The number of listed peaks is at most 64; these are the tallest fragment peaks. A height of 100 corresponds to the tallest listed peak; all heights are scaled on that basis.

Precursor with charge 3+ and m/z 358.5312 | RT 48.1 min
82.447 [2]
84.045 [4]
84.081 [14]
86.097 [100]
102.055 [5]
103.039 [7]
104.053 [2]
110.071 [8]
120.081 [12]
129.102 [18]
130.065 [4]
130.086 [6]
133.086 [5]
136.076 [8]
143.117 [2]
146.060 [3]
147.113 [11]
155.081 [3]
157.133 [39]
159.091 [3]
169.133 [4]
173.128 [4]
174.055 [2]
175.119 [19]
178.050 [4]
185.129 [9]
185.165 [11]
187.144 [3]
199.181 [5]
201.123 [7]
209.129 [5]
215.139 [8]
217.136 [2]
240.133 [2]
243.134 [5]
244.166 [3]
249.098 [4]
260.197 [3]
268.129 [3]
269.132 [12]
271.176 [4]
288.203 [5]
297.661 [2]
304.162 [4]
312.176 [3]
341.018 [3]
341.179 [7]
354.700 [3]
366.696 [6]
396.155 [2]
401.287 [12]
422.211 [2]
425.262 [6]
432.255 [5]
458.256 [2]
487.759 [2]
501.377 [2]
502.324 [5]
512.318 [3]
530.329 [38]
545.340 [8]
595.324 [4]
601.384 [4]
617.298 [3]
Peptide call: VIEHFFGPK [secure]
PTMs: none
Theoretical neutral mass: 1072.5706 Da
Backbone bonds with an ion: 5 of 8
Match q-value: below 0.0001
From protein: Apolipophorins (100120378, A0A7M7G5E8)
Measured neutral mass: 1072.572 Da
Peaks accounted for:
y1	147.113
y2	244.166
y5	595.324
y6++	366.696
y8++	487.759
b4++	240.133
y1-H2O	129.102
y1-NH3	130.086
y7-H2O++	422.211
a2	185.165
immonium E-H2O	84.045
immonium K-NH3	84.081
immonium L/I	86.097
immonium E	102.055
immonium H	110.071
immonium F	120.081

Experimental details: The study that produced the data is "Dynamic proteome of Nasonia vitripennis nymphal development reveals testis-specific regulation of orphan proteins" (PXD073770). This sample is of Nasonia vitripennis origin. The enzyme used for digestion was trypsin. Acquisition was done on Q Exactive HF.